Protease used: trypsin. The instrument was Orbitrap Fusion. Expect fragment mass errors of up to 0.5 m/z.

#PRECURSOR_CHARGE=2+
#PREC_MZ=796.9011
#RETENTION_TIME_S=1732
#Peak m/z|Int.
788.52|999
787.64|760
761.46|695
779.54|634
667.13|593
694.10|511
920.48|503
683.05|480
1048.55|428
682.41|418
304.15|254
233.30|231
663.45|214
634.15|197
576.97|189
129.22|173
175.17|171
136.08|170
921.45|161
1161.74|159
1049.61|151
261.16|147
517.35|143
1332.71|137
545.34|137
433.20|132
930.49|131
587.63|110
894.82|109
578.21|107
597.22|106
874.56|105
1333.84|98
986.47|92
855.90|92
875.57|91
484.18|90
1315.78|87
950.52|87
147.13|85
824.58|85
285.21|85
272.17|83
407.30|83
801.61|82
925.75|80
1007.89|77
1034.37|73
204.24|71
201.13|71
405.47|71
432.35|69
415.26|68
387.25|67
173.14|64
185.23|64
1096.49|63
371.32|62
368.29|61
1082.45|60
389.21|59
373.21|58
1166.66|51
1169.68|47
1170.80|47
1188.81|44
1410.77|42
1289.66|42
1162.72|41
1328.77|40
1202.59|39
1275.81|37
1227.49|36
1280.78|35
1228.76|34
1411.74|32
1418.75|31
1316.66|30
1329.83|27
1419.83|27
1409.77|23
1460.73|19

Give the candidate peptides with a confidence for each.
FLGNLKQETEEER
ID confidence: 0.99
Runners-up: none in contention

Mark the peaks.
y1 at 175.17 | a2 at 233.30 | b2 at 261.16 | y2 at 304.15 | b4 at 432.35 | y3 at 433.20 | a5 at 517.35 | b5 at 545.34 | y5 at 663.45 | y11(2+) at 667.13 | precursor-H2O(2+) at 787.64 | b7 at 801.61 | y7 at 920.48 | y7 13C at 921.45 | b8 at 930.49 | y8 at 1048.55 | y8 13C at 1049.61 | y9 at 1161.74 | y9 13C at 1162.72 | y10 at 1275.81 | b11 at 1289.66 | y11 at 1332.71 | y11 13C at 1333.84 | b12 at 1418.75 | b12 13C at 1419.83

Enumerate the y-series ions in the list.
y1, y2, y3, y5, y7, y8, y9, y10 and y11.

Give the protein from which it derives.
Tripeptidyl-peptidase 2 (TPP2, F4JVN6), residues 1155 to 1167 (shared; other genes: 3).